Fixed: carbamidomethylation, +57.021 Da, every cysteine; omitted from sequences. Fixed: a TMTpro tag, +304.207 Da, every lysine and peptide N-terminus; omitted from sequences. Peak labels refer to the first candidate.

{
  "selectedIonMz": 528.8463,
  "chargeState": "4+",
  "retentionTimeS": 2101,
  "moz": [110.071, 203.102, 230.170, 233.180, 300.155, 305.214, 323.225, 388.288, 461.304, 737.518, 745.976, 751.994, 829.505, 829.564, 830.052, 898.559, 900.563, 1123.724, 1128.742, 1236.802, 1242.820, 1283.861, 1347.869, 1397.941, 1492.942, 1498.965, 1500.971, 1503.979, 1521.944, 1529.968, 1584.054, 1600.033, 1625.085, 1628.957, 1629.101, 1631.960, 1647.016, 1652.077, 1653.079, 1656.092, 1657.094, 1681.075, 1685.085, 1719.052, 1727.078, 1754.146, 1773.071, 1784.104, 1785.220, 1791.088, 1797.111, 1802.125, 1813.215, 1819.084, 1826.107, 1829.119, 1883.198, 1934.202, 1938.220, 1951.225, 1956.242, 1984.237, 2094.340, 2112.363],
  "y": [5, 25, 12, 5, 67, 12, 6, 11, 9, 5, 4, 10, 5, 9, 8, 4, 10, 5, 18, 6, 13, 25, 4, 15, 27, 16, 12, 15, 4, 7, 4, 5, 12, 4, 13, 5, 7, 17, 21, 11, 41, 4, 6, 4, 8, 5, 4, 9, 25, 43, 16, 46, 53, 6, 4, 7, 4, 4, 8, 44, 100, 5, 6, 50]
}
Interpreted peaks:
300.155  y3
1813.215  b5
2112.363  precursor
1283.861  b3
1785.220  a5
203.102  y2
305.214  cleaved tag
737.518  b1
829.505  y5
Putative peptide: KKNPKPPS (98%)
Modified residues: only the fixed ones | Molecular formula: C72[13C]28H170N16[15N]8O23 | Calculated monoisotopic mass: 2111.3573 Da | Precursor mass error: -0.6 ppm | Protein match: Valosin containing protein lysine methyltransferase (Vcpkmt, A0A8I5ZQ50) | Species: Rattus norvegicus | Precursor neutral mass: 2111.356 Da | Order not fixed by the main ion series: K2-N3, P4-K5, P7-S8

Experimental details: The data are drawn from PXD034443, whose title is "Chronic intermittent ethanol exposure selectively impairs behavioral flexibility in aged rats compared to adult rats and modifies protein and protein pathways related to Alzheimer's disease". The sample was prepared from Rattus norvegicus. Experimental condition: material: hippocampus; time: young adult (8 weeks old at start); tmt mix: ethanol gavage and water gavage rats; fraction: 1. Cleavage enzyme: trypsin. Spectra were acquired on Q Exactive HF.